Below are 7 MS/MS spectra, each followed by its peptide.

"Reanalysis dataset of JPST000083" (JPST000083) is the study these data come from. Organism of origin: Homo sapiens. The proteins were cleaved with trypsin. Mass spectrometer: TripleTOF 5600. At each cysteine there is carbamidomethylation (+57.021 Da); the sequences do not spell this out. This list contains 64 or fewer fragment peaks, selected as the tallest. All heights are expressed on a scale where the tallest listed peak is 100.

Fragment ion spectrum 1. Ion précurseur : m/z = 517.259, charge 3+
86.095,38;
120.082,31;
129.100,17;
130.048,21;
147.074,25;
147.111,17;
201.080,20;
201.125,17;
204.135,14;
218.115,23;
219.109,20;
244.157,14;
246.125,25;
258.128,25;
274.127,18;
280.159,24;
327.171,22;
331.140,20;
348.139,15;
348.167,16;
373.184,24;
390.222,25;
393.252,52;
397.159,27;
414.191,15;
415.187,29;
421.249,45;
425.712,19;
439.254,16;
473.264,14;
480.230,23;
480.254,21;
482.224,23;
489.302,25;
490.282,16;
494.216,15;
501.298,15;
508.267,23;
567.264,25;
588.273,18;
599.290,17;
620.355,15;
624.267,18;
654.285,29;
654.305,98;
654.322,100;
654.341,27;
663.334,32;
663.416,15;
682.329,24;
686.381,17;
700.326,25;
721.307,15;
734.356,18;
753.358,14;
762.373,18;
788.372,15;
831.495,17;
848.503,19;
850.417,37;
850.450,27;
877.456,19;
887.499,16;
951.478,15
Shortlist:
  EPVICTPVSSGFEK (0.90)
Mods: only the fixed ones
Theoretical neutral mass: 1548.7494 Da
Peak identities:
86.095,38 (imm L/I);
120.082,31 (imm F);
129.100,17 (y(1)-H2O);
130.048,21 (?);
147.074,25 (?);
147.111,17 (y(1));
201.080,20 (?);
201.125,17 (?);
204.135,14 (?);
218.115,23 (?);
219.109,20 (?);
244.157,14 (?);
246.125,25 (?);
258.128,25 (?);
274.127,18 (?);
280.159,24 (?);
327.171,22 (?);
331.140,20 (?);
348.139,15 (?);
348.167,16 (?);
373.184,24 (?);
390.222,25 (?);
393.252,52 (?);
397.159,27 (?);
414.191,15 (?);
415.187,29 (?);
421.249,45 (b(4)-H2O);
425.712,19 (y(8)++);
439.254,16 (b(4));
473.264,14 (?);
480.230,23 (?);
480.254,21 (y(4));
482.224,23 (?);
489.302,25 (?);
490.282,16 (?);
494.216,15 (?);
501.298,15 (?);
508.267,23 (?);
567.264,25 (y(5));
588.273,18 (?);
599.290,17 (b(5));
620.355,15 (?);
624.267,18 (?);
654.285,29 (?);
654.305,98 (y(6));
654.322,100 (?);
654.341,27 (?);
663.334,32 (?);
663.416,15 (?);
682.329,24 (b(6)-H2O);
686.381,17 (?);
700.326,25 (b(6));
721.307,15 (?);
734.356,18 (?);
753.358,14 (y(7));
762.373,18 (?);
788.372,15 (?);
831.495,17 (?);
848.503,19 (?);
850.417,37 (y(8));
850.450,27 (?);
877.456,19 (?);
887.499,16 (?);
951.478,15 (y(9))

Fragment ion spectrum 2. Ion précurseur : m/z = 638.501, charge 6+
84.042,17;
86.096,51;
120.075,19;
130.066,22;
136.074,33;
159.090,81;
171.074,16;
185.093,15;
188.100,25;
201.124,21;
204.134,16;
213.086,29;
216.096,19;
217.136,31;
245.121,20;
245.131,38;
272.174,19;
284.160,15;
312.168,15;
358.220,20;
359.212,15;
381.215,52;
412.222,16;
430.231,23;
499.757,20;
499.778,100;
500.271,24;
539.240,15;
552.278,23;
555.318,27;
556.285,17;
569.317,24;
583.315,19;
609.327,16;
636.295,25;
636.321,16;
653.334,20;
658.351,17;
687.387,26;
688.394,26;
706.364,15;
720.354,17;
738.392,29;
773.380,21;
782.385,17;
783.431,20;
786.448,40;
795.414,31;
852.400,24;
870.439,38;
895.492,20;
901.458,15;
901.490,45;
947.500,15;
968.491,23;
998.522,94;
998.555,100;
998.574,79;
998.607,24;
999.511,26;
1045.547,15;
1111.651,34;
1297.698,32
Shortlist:
  NTPFLYDLVMTHALEWPSLTAQWLPDVTRPEGK (0.90)
Mods: none
Theoretical neutral mass: 3824.9236 Da
Peak identities:
84.042,17 (?);
86.096,51 (imm L/I);
120.075,19 (?);
130.066,22 (?);
136.074,33 (imm Y);
159.090,81 (imm W);
171.074,16 (?);
185.093,15 (?);
188.100,25 (a(2));
201.124,21 (?);
204.134,16 (y(2));
213.086,29 (?);
216.096,19 (b(2));
217.136,31 (?);
245.121,20 (?);
245.131,38 (?);
272.174,19 (?);
284.160,15 (?);
312.168,15 (?);
358.220,20 (?);
359.212,15 (?);
381.215,52 (?);
412.222,16 (y(4)-H2O);
430.231,23 (y(4));
499.757,20 (?);
499.778,100 (?);
500.271,24 (?);
539.240,15 (?);
552.278,23 (?);
555.318,27 (?);
556.285,17 (b(5)-NH3);
569.317,24 (?);
583.315,19 (?);
609.327,16 (?);
636.295,25 (?);
636.321,16 (?);
653.334,20 (?);
658.351,17 (?);
687.387,26 (y(6));
688.394,26 (?);
706.364,15 (?);
720.354,17 (?);
738.392,29 (?);
773.380,21 (?);
782.385,17 (?);
783.431,20 (?);
786.448,40 (y(7));
795.414,31 (?);
852.400,24 (?);
870.439,38 (?);
895.492,20 (?);
901.458,15 (y(8));
901.490,45 (?);
947.500,15 (?);
968.491,23 (?);
998.522,94 (y(9));
998.555,100 (?);
998.574,79 (?);
998.607,24 (?);
999.511,26 (?);
1045.547,15 (b(9)-H2O);
1111.651,34 (?);
1297.698,32 (y(11))

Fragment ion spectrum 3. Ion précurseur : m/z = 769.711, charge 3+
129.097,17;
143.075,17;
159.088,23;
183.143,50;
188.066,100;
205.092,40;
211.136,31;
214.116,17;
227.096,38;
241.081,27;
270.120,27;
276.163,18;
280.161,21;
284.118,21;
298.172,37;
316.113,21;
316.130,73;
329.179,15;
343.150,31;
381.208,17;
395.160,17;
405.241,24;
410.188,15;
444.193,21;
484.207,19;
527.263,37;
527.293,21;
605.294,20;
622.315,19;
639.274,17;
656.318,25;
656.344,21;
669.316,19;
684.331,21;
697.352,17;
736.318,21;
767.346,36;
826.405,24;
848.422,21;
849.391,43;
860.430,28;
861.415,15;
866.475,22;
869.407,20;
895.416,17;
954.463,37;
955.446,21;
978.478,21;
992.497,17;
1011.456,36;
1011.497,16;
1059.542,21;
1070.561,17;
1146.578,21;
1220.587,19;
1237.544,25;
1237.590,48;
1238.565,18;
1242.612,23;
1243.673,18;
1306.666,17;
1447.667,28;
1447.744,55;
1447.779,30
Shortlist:
  AAAEKPEEQGPEPLPISTQEW (0.90)
Mods: none
Theoretical neutral mass: 2306.1067 Da
Peak identities:
129.097,17 (?);
143.075,17 (?);
159.088,23 (?);
183.143,50 (?);
188.066,100 (?);
205.092,40 (?);
211.136,31 (?);
214.116,17 (b(3));
227.096,38 (?);
241.081,27 (?);
270.120,27 (?);
276.163,18 (?);
280.161,21 (?);
284.118,21 (?);
298.172,37 (?);
316.113,21 (?);
316.130,73 (y(2)-H2O);
329.179,15 (?);
343.150,31 (?);
381.208,17 (?);
395.160,17 (?);
405.241,24 (?);
410.188,15 (?);
444.193,21 (y(3)-H2O);
484.207,19 (internal PEEQ);
527.263,37 (?);
527.293,21 (?);
605.294,20 (?);
622.315,19 (?);
639.274,17 (?);
656.318,25 (?);
656.344,21 (?);
669.316,19 (?);
684.331,21 (?);
697.352,17 (b(7));
736.318,21 (?);
767.346,36 (?);
826.405,24 (b(8));
848.422,21 (?);
849.391,43 (?);
860.430,28 (y(7));
861.415,15 (?);
866.475,22 (?);
869.407,20 (?);
895.416,17 (?);
954.463,37 (b(9));
955.446,21 (?);
978.478,21 (b(19)-H2O++);
992.497,17 (?);
1011.456,36 (b(10));
1011.497,16 (?);
1059.542,21 (?);
1070.561,17 (y(9));
1146.578,21 (?);
1220.587,19 (?);
1237.544,25 (?);
1237.590,48 (b(12));
1238.565,18 (?);
1242.612,23 (?);
1243.673,18 (?);
1306.666,17 (?);
1447.667,28 (?);
1447.744,55 (b(14));
1447.779,30 (?)

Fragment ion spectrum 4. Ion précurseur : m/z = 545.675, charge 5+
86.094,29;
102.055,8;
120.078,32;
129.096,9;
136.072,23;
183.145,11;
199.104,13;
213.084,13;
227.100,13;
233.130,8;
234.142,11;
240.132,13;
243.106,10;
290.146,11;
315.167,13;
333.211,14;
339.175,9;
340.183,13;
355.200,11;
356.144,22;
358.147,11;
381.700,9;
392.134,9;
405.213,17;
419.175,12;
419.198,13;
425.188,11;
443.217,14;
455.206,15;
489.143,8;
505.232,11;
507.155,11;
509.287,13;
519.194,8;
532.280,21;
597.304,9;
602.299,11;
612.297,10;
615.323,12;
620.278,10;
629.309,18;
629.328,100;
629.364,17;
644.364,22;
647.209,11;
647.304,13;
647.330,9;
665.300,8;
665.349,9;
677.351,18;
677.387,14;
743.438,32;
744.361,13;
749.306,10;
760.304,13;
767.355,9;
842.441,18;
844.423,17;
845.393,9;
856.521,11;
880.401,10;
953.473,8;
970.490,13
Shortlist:
  EKPYFPIPEEYTFIQNVPLEDR (0.90)
Mods: none
Theoretical neutral mass: 2723.3483 Da
Peak identities:
86.094,29 (imm L/I);
102.055,8 (a(1));
120.078,32 (?);
129.096,9 (?);
136.072,23 (?);
183.145,11 (?);
199.104,13 (?);
213.084,13 (?);
227.100,13 (?);
233.130,8 (?);
234.142,11 (?);
240.132,13 (b(2)-H2O);
243.106,10 (?);
290.146,11 (y(2));
315.167,13 (y(5)++);
333.211,14 (?);
339.175,9 (?);
340.183,13 (?);
355.200,11 (b(3));
356.144,22 (internal PEE);
358.147,11 (?);
381.700,9 (b(6)++);
392.134,9 (?);
405.213,17 (?);
419.175,12 (?);
419.198,13 (?);
425.188,11 (?);
443.217,14 (?);
455.206,15 (?);
489.143,8 (?);
505.232,11 (?);
507.155,11 (?);
509.287,13 (?);
519.194,8 (?);
532.280,21 (y(4));
597.304,9 (?);
602.299,11 (?);
612.297,10 (y(5)-NH3);
615.323,12 (?);
620.278,10 (?);
629.309,18 (?);
629.328,100 (y(5));
629.364,17 (?);
644.364,22 (?);
647.209,11 (?);
647.304,13 (?);
647.330,9 (b(5)-H2O);
665.300,8 (?);
665.349,9 (?);
677.351,18 (?);
677.387,14 (?);
743.438,32 (?);
744.361,13 (b(6)-H2O);
749.306,10 (?);
760.304,13 (?);
767.355,9 (?);
842.441,18 (y(7));
844.423,17 (?);
845.393,9 (?);
856.521,11 (?);
880.401,10 (?);
953.473,8 (y(8)-NH3);
970.490,13 (y(8))

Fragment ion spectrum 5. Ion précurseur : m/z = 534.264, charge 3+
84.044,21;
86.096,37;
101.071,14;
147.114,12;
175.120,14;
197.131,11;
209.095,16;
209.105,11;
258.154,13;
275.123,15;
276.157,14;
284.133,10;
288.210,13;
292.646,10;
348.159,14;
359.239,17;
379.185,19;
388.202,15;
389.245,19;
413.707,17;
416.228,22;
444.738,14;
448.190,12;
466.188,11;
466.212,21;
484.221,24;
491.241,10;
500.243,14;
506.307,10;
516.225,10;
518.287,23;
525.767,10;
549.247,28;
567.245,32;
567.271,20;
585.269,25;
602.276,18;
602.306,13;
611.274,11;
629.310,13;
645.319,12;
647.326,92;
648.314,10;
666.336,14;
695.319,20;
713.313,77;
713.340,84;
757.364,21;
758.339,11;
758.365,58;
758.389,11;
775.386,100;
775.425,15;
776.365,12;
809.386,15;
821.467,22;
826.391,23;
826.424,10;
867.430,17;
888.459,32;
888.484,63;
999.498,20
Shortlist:
  AHTSSTQLQEELEK (0.99)
Mods: none
Theoretical neutral mass: 1599.7740 Da
Peak identities:
84.044,21 (imm E-H2O);
86.096,37 (imm L/I);
101.071,14 (imm Q);
147.114,12 (y(1));
175.120,14 (?);
197.131,11 (?);
209.095,16 (?);
209.105,11 (b(2));
258.154,13 (?);
275.123,15 (?);
276.157,14 (y(2));
284.133,10 (b(6)-H2O++);
288.210,13 (?);
292.646,10 (?);
348.159,14 (b(7)-H2O++);
359.239,17 (?);
379.185,19 (y(6)-H2O++);
388.202,15 (y(6)++);
389.245,19 (y(3));
413.707,17 (b(8)++);
416.228,22 (?);
444.738,14 (y(7)++);
448.190,12 (?);
466.188,11 (?);
466.212,21 (b(5)-H2O);
484.221,24 (b(5));
491.241,10 (?);
500.243,14 (y(8)-NH3++);
506.307,10 (?);
516.225,10 (?);
518.287,23 (y(4));
525.767,10 (?);
549.247,28 (?);
567.245,32 (b(6)-H2O);
567.271,20 (?);
585.269,25 (b(6));
602.276,18 (?);
602.306,13 (?);
611.274,11 (?);
629.310,13 (y(5)-H2O);
645.319,12 (?);
647.326,92 (y(5));
648.314,10 (?);
666.336,14 (?);
695.319,20 (b(7)-H2O);
713.313,77 (b(7));
713.340,84 (?);
757.364,21 (y(6)-H2O);
758.339,11 (?);
758.365,58 (y(6)-NH3);
758.389,11 (?);
775.386,100 (y(6));
775.425,15 (?);
776.365,12 (?);
809.386,15 (b(8)-NH3);
821.467,22 (?);
826.391,23 (b(8));
826.424,10 (?);
867.430,17 (?);
888.459,32 (y(7));
888.484,63 (?);
999.498,20 (y(8)-NH3)

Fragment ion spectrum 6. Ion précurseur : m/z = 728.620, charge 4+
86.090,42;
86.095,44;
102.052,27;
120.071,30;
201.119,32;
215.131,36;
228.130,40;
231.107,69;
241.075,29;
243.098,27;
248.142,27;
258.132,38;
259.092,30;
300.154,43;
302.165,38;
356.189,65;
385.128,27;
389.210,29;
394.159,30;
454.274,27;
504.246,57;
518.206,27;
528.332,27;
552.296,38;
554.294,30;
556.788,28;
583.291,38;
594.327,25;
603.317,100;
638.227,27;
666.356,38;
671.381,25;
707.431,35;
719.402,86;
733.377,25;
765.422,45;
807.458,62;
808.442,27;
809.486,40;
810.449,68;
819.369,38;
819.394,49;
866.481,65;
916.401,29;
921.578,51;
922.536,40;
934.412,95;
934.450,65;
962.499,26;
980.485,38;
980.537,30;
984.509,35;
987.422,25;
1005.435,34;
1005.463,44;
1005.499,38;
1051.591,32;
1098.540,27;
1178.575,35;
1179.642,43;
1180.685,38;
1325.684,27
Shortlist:
  INQLSELADPLKDELNLADSEVDNQK (0.90)
Mods: none
Theoretical neutral mass: 2910.4458 Da
Peak identities:
86.090,42 (?);
86.095,44 (imm L/I);
102.052,27 (?);
120.071,30 (?);
201.119,32 (?);
215.131,36 (?);
228.130,40 (b(2));
231.107,69 (?);
241.075,29 (?);
243.098,27 (?);
248.142,27 (?);
258.132,38 (?);
259.092,30 (?);
300.154,43 (internal LAD);
302.165,38 (?);
356.189,65 (b(3));
385.128,27 (?);
389.210,29 (y(3));
394.159,30 (?);
454.274,27 (?);
504.246,57 (y(4));
518.206,27 (?);
528.332,27 (?);
552.296,38 (?);
554.294,30 (?);
556.788,28 (?);
583.291,38 (?);
594.327,25 (?);
603.317,100 (y(5));
638.227,27 (?);
666.356,38 (?);
671.381,25 (?);
707.431,35 (?);
719.402,86 (?);
733.377,25 (?);
765.422,45 (?);
807.458,62 (?);
808.442,27 (?);
809.486,40 (?);
810.449,68 (?);
819.369,38 (?);
819.394,49 (y(7));
866.481,65 (?);
916.401,29 (y(8)-H2O);
921.578,51 (?);
922.536,40 (?);
934.412,95 (y(8));
934.450,65 (?);
962.499,26 (?);
980.485,38 (?);
980.537,30 (b(18)-H2O++);
984.509,35 (b(9));
987.422,25 (y(9)-H2O);
1005.435,34 (y(9));
1005.463,44 (?);
1005.499,38 (?);
1051.591,32 (?);
1098.540,27 (?);
1178.575,35 (y(21)++);
1179.642,43 (?);
1180.685,38 (?);
1325.684,27 (?)

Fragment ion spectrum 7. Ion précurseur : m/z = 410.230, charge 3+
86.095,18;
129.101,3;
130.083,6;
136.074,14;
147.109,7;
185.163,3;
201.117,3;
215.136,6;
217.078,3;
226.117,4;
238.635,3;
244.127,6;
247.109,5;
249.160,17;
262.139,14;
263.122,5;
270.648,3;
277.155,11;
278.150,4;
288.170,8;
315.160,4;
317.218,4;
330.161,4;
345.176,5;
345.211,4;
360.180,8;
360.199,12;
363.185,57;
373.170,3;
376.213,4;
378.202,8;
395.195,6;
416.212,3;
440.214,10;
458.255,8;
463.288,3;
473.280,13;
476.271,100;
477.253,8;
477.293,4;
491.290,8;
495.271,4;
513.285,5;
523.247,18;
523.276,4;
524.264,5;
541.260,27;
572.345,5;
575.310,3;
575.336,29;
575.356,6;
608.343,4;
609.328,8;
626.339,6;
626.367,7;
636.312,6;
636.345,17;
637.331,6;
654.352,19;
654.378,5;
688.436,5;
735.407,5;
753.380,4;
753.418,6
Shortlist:
  YLYTLVITDK (0.99)
Mods: none
Theoretical neutral mass: 1227.6751 Da
Peak identities:
86.095,18 (imm L/I);
129.101,3 (y(1)-H2O);
130.083,6 (?);
136.074,14 (imm Y);
147.109,7 (?);
185.163,3 (?);
201.117,3 (?);
215.136,6 (internal TL);
217.078,3 (?);
226.117,4 (?);
238.635,3 (y(4)++);
244.127,6 (y(2)-H2O);
247.109,5 (?);
249.160,17 (a(2));
262.139,14 (y(2));
263.122,5 (?);
270.648,3 (?);
277.155,11 (b(2));
278.150,4 (?);
288.170,8 (y(5)++);
315.160,4 (?);
317.218,4 (?);
330.161,4 (?);
345.176,5 (y(3)-H2O);
345.211,4 (?);
360.180,8 (?);
360.199,12 (?);
363.185,57 (y(3));
373.170,3 (?);
376.213,4 (?);
378.202,8 (internal LYT);
395.195,6 (?);
416.212,3 (?);
440.214,10 (b(3));
458.255,8 (y(4)-H2O);
463.288,3 (?);
473.280,13 (?);
476.271,100 (y(4));
477.253,8 (?);
477.293,4 (?);
491.290,8 (?);
495.271,4 (?);
513.285,5 (?);
523.247,18 (b(4)-H2O);
523.276,4 (?);
524.264,5 (?);
541.260,27 (b(4));
572.345,5 (?);
575.310,3 (?);
575.336,29 (y(5));
575.356,6 (?);
608.343,4 (?);
609.328,8 (?);
626.339,6 (?);
626.367,7 (?);
636.312,6 (?);
636.345,17 (b(5)-H2O);
637.331,6 (?);
654.352,19 (b(5));
654.378,5 (?);
688.436,5 (y(6));
735.407,5 (b(6)-H2O);
753.380,4 (?);
753.418,6 (b(6))